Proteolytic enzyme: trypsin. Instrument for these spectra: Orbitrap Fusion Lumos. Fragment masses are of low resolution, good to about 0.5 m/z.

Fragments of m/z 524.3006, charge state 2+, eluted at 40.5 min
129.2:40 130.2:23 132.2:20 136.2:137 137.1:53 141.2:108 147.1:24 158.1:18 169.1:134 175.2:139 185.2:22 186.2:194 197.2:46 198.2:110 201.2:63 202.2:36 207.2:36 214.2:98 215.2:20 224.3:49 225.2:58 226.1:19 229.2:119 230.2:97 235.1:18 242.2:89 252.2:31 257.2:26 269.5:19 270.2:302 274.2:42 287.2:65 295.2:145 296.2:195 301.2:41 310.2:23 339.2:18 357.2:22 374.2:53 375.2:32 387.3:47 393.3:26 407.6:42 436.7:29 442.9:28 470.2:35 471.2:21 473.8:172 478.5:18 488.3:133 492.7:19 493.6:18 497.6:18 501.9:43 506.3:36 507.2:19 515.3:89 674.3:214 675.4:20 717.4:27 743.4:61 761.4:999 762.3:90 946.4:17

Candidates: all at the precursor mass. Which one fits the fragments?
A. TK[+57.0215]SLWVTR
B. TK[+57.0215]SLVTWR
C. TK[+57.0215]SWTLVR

Choice C (TK[+57.0215]SWTLVR). Matching the b and y ions to the spectrum gives 8 for A, 7 for B and 10 for C.

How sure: good
Assignments:
y1: 175.2
y2: 274.2
y3: 387.3
y4: 488.3
y5: 674.3
y6: 761.4
y7++: 473.8
b2: 287.2
b3: 374.2
y2-NH3: 257.2
y4-H2O: 470.2
y6-H2O: 743.4
b2-NH3: 270.2
b3-NH3: 357.2
parent-H2O++: 515.3
y5 iso1: 675.4
y6 iso1: 762.3